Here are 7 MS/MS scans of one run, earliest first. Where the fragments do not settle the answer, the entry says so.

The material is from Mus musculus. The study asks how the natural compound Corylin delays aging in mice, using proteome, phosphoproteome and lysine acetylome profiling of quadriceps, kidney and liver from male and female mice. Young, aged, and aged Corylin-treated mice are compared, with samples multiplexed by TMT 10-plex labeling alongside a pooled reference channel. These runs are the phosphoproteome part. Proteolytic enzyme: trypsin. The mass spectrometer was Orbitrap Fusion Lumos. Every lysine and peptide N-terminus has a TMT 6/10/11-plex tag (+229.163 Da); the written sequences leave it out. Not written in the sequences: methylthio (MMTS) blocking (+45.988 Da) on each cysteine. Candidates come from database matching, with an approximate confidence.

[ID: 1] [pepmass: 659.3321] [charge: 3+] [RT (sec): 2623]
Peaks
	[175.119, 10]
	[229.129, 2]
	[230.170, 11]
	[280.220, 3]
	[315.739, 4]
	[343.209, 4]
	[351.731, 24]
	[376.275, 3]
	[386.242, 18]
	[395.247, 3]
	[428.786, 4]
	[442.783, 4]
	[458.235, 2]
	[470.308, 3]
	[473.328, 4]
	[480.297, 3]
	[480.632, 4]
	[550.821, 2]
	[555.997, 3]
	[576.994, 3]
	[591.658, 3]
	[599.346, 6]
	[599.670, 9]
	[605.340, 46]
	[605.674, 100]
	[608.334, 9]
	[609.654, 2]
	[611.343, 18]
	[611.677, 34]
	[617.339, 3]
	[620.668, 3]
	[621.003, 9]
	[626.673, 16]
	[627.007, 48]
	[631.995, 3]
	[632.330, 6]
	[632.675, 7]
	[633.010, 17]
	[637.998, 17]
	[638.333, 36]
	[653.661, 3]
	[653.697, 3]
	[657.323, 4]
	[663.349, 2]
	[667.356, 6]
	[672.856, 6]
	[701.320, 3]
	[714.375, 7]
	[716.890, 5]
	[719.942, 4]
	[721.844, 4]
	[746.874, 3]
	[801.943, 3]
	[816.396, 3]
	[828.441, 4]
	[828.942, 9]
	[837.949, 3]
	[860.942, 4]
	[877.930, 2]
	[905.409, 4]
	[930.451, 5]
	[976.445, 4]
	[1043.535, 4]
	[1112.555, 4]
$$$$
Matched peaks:
- y1 +R, 175.119
- y5, 663.349
- b2^2 +KD, 351.731
- b7^2, 657.323
- b8^2 +E, 721.844
- y4-CH4SO, 470.308
- y5-CH4SO, 599.346
- y6-CH4SO, 714.375
- y8-CH4SO, 930.451
- y8-H2O, 976.445
- y9-CH4SO, 1043.535
- b3-H3PO4^2, 386.242
- b4-H3PO4^2, 442.783
- b6-H3PO4^2, 550.821
- b7-H3PO4^2, 608.334
- b8-H3PO4^2, 672.856
- precursor-H3PO4^3, 626.673
- precursor-CH4SO^3, 637.998
- precursor-NH3^3, 653.661
- whole tag, 230.170
- precursor-CH4SO^3 iso1, 638.333
Interpretation: KDS(+79.97)ISEDEM(+15.99)VLR (90%); or KDSIS(+79.97)EDEM(+15.99)VLR (10%)
Same sequence; the site is what is uncertain.
From protein: WD and tetratricopeptide repeats protein 1 (Wdtc1, Q80ZK9); Organism: Mus musculus

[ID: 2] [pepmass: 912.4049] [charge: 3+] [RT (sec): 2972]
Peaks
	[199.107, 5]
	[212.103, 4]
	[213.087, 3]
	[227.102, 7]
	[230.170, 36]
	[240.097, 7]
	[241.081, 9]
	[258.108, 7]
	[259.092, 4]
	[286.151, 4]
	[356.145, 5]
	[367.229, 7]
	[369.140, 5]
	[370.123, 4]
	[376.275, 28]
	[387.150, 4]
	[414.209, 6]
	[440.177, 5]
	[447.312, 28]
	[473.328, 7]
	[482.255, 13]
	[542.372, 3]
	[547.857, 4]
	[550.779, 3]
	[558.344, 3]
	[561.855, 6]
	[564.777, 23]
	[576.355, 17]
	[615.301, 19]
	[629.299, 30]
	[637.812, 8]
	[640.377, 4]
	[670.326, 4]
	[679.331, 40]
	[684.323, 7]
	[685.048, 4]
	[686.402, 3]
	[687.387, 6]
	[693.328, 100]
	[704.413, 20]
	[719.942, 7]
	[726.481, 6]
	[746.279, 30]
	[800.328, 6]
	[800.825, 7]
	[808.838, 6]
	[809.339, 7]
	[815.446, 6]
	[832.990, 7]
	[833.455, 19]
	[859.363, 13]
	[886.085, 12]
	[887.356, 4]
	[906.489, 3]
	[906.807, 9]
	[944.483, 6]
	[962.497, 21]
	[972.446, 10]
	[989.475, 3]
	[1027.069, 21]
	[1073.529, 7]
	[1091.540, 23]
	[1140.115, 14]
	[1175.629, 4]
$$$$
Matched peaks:
- y1 +K, 376.275
- b1 +H, 367.229
- b2 +D, 482.255
- b4 +CD, 746.279
- b5 +L, 859.363
- b6 +L, 972.446
- b7^2 +R, 564.777
- b8^2 +E, 629.299
- b9^2 +Q, 693.328
- b9-H2O^2, 684.323
- internal EEQ-H2O, 369.140
- internal EEQ, 387.150
- internal REQ, 414.209
- whole tag, 230.170
Interpretation: HDCDLLREQYEEEQES(+79.97)K (65%); or HDCDLLREQY(+79.97)EEEQESK (35%)
Same sequence; the site is what is uncertain.
From protein: Myosin-2 (Myh2, G3UW82); Organism: Mus musculus

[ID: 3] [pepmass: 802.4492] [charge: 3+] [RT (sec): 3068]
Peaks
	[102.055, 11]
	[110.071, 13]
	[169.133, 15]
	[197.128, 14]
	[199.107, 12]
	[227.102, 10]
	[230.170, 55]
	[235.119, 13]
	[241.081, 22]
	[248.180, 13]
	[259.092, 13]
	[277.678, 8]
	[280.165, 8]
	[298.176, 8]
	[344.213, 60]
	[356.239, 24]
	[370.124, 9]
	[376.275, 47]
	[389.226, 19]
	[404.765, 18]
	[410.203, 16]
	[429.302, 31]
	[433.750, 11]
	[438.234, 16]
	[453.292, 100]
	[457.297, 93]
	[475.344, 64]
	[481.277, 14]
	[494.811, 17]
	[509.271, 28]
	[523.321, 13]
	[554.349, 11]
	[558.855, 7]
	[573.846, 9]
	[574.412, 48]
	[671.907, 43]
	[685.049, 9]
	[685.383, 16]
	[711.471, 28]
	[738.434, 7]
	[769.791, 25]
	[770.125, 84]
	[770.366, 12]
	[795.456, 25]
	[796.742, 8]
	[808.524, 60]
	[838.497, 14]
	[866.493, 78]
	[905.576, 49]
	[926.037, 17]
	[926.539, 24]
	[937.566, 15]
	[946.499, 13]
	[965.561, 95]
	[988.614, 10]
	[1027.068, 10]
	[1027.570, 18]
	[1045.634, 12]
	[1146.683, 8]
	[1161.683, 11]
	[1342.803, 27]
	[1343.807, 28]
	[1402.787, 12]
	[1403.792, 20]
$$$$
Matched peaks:
- y1 +K, 376.275
- y2 +V, 475.344
- y3 +V, 574.412
- y4 +H, 711.471
- y4^2, 356.239
- y5 +P, 808.524
- y5^2, 404.765
- y6 +P, 905.576
- y6^2, 453.292
- b1 +N, 344.213
- b2 +L, 457.297
- b3 +P, 554.349
- b5 +PS, 738.434
- b6 +G, 795.456
- b7 +A, 866.493
- b8 +V, 965.561
- b10 +PV, 1161.683
- y7-H3PO4, 988.614
- y7-H3PO4^2, 494.811
- y8-H3PO4, 1045.634
- y8-H3PO4^2, 523.321
- y9-H3PO4, 1146.683
- y9-H3PO4^2, 573.846
- y11-H3PO4, 1342.803
- y11-H3PO4^2, 671.907
- y17-H3PO4^2, 926.037
- b13-H3PO4, 1402.787
- a2, 429.302
- a7, 838.497
- a8, 937.566
- precursor-H3PO4^3, 769.791
- internal VP-CO, 169.133
- internal VP, 197.128
- internal PH, 235.119
- internal PVT-H2O, 280.165
- internal PVT, 298.176
- internal PPSGA, 410.203
- internal PPSGAV, 509.271
- H immonium, 110.071
- whole tag, 230.170
- y17-H3PO4^2 iso1, 926.539
- y11-H3PO4 iso1, 1343.807
- b13-H3PO4 iso1, 1403.792
Interpretation: NLPPSGAVPVTGT(+79.97)PPHVVK (99%)
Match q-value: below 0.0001; From protein: Ras GTPase-activating protein-binding protein 1 (G3bp1, P97855); Organism: Mus musculus

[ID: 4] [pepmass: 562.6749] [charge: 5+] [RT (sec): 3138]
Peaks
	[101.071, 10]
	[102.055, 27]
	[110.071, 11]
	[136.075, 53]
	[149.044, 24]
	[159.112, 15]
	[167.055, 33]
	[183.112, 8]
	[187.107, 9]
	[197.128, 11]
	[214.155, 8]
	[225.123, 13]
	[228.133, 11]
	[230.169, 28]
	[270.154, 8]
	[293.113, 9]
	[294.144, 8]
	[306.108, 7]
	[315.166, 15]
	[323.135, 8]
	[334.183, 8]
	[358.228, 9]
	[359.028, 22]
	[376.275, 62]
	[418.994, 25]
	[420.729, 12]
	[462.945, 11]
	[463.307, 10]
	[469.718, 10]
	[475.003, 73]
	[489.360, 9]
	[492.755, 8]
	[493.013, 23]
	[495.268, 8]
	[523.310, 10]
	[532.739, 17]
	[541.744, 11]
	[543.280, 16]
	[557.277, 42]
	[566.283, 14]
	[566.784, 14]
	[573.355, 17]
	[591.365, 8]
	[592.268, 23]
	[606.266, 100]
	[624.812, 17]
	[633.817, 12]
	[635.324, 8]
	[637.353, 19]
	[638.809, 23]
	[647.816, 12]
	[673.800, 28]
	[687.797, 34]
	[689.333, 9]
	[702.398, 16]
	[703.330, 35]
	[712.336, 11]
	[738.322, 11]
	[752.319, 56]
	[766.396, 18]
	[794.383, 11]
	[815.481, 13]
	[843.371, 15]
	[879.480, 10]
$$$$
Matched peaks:
- y1 +K, 376.275
- y2 +M(+15.99), 523.310
- y3 +N, 637.353
- y4 +E, 766.396
- y5 +I, 879.480
- b1 +Q, 358.228
- b6^2, 469.718
- b8^2 +SG, 541.744
- b9^2 +E, 606.266
- b10^2 +Y, 687.797
- b11^2 +E, 752.319
- y3-CH4SO, 573.355
- y4-CH4SO, 702.398
- y5-CH4SO, 815.481
- y6-H2O^2, 495.268
- b6-H3PO4^2, 420.729
- b8-H3PO4^2, 492.755
- b8-H2O^2, 532.739
- b9-H3PO4^2, 557.277
- b10-H3PO4^2, 638.809
- b11-H3PO4^2, 703.330
- b13-H2O^2, 843.371
- internal SV-CO, 159.112
- internal SV, 187.107
- internal VQ, 228.133
- internal EY, 293.113
- internal SVQ, 315.166
- Q immonium, 101.071
- E immonium, 102.055
- Y immonium, 136.075
- whole tag, 230.169
Interpretation: QAARS(+79.97)DSGEYELSVQIENM(+15.99)K (95%)
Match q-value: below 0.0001; From protein: Myosin-binding protein C, fast-type (Mybpc2, Q5XKE0); Organism: Mus musculus

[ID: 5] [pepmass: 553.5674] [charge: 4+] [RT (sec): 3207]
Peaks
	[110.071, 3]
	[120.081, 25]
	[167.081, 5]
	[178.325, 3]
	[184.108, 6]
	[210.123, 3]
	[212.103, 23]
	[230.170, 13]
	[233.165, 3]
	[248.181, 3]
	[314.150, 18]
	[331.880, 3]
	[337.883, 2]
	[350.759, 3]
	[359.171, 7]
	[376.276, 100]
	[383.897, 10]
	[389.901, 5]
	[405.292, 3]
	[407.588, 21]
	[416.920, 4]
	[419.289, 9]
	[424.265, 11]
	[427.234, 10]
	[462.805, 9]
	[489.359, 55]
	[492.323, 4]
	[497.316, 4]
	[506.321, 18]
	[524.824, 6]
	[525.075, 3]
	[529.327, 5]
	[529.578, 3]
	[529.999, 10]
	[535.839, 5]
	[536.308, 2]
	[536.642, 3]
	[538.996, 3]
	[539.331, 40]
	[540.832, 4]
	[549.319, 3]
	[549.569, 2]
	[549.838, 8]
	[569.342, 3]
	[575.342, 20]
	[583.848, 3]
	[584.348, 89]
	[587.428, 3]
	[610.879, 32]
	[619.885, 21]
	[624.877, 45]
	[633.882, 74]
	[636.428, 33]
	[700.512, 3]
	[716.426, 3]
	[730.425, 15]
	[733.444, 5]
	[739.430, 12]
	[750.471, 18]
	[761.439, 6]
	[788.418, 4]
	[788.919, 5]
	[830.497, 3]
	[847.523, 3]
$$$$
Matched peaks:
- y1 +K, 376.276
- y2 +L, 489.359
- y3 +F, 636.428
- y4 +N, 750.471
- y5 +P, 847.523
- y5^2, 424.265
- b1 +K, 587.428
- b2 +L, 700.512
- b2^2, 350.759
- b3^2 +H, 419.289
- b4^2 +S, 462.805
- b5^2 +S, 506.321
- b5^3, 337.883
- b6^2 +S, 549.838
- b10^2, 788.418
- y4-NH3, 733.444
- y5-NH3, 830.497
- b5-H2O^2, 497.316
- b6-H2O^2, 540.832
- b7-H3PO4^2, 584.348
- b8-H3PO4^2, 633.882
- b10-H3PO4^2, 739.430
- internal PN-CO, 184.108
- internal PN, 212.103
- internal PNF, 359.171
- H immonium, 110.071
- F immonium, 120.081
- whole tag, 230.170
- b10^2 iso1, 788.919
Interpretation: KLHSSSS(+79.97)VPNFLK (50%); or KLHSSS(+79.97)SVPNFLK (30%); or KLHSS(+79.97)SSVPNFLK (15%)
Same sequence; the site is what is uncertain.
From protein: TBC1 domain family member 1 (Tbc1d1, Q60949); Organism: Mus musculus

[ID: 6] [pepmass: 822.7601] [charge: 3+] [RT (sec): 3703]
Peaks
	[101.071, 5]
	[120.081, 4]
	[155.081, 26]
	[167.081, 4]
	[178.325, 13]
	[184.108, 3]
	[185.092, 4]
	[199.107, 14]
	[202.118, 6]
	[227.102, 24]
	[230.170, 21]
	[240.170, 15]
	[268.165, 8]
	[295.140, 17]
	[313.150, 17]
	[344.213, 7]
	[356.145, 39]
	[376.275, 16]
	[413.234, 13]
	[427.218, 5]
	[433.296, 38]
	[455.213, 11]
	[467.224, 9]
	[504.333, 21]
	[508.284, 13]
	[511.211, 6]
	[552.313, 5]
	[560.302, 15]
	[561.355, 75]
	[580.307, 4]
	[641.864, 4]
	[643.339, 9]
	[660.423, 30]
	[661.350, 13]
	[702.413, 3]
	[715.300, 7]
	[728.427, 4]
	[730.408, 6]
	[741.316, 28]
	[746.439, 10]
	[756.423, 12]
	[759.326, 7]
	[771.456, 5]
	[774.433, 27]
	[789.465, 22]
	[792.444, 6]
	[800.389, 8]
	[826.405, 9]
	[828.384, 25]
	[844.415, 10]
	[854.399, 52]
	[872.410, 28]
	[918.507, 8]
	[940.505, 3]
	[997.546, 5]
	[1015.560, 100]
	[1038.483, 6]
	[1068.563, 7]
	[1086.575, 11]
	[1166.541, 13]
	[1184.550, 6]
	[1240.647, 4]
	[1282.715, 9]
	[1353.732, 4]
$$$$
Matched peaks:
- y1 +K, 376.275
- y2 +G, 433.296
- y3 +A, 504.333
- y4 +G, 561.355
- y5 +V, 660.423
- y6 +E, 789.465
- y7 +E, 918.507
- y8 +P, 1015.560
- y8^2, 508.284
- y11 +PGI, 1282.715
- y11^2, 641.864
- b1 +N, 344.213
- b2 +S(+79.97), 511.211
- b4 +FT, 759.326
- b5 +I, 872.410
- b8 +PSQ, 1184.550
- y6-H2O, 771.456
- y8-H2O, 997.546
- b2-H3PO4, 413.234
- b3-H3PO4, 560.302
- b4-H3PO4, 661.350
- b4-H2O, 741.316
- b5-H3PO4, 774.433
- b5-H2O, 854.399
- b7-H2O, 1038.483
- b8-H3PO4, 1086.575
- b8-H2O, 1166.541
- b10-H3PO4, 1240.647
- b11-H3PO4, 1353.732
- a5, 844.415
- internal PG, 155.081
- internal PS-H2O, 167.081
- internal PS, 185.092
- internal PE-CO, 199.107
- internal PE, 227.102
- internal PGI, 268.165
- internal PSQ-H2O, 295.140
- internal PSQ, 313.150
- internal PEE, 356.145
- internal PEEV, 455.213
- internal PSQPG, 467.224
- internal PSQPGI, 580.307
- Q immonium, 101.071
- F immonium, 120.081
- whole tag, 230.170
Interpretation: NS(+79.97)FTIPSQPGIPEEVGAGK (99%)
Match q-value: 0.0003; From protein: Titin (Ttn, A2ASS6); Organism: Mus musculus

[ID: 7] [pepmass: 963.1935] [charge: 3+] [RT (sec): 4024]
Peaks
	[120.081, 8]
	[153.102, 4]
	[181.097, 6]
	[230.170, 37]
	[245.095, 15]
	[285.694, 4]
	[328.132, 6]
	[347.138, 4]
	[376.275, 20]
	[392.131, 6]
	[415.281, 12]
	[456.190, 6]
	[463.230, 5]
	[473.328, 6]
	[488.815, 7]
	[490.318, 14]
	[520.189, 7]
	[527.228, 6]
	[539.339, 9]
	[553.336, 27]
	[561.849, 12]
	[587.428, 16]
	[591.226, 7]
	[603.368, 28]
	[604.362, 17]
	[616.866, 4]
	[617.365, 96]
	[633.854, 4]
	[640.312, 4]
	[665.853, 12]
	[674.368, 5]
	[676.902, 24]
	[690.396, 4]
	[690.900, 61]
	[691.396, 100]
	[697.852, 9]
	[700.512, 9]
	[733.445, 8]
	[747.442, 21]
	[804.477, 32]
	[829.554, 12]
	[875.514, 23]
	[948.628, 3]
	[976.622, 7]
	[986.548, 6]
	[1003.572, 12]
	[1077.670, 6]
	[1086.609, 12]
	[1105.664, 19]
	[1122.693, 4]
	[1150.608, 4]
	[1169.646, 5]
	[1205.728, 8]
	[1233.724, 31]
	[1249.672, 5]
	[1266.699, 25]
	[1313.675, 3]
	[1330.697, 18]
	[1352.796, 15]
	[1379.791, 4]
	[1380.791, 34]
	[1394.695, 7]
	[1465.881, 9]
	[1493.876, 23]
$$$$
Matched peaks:
- y1 +K, 376.275
- y2 +N, 490.318
- y3 +N, 604.362
- y4 +S, 691.396
- y5 +I, 804.477
- y6 +A, 875.514
- y7 +Q, 1003.572
- y8 +M(+15.99), 1150.608
- y10 +PM(+15.99), 1394.695
- y10^2, 697.852
- b1 +K, 587.428
- b2 +I, 700.512
- b3 +E, 829.554
- b3^2, 415.281
- b4 +F, 976.622
- b4^2, 488.815
- b5 +E, 1105.664
- b5^2, 553.336
- b6 +Q, 1233.724
- b6^2, 617.365
- b7 +F, 1380.791
- b7^2, 690.900
- b8 +L, 1493.876
- b8^2, 747.442
- y4-NH3, 674.368
- y7-NH3, 986.548
- y8-CH4SO, 1086.609
- y10-CH4SO, 1330.697
- y10-CH4SO^2, 665.853
- a4, 948.628
- a5, 1077.670
- a6, 1205.728
- a7, 1352.796
- a8, 1465.881
- internal PM(+15.99), 245.095
- internal M(+15.99)QA, 347.138
- internal PM(+15.99)M(+15.99), 392.131
- internal PM(+15.99)M(+15.99)Q, 520.189
- internal PM(+15.99)M(+15.99)QA, 591.226
- F immonium, 120.081
- whole tag, 230.170
Interpretation: KIEFEQFLPM(+15.99)M(+15.99)QAISNNK (99%)
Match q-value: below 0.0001; From protein: Myosin light chain 1/3, skeletal muscle isoform (Myl1, P05977); Organism: Mus musculus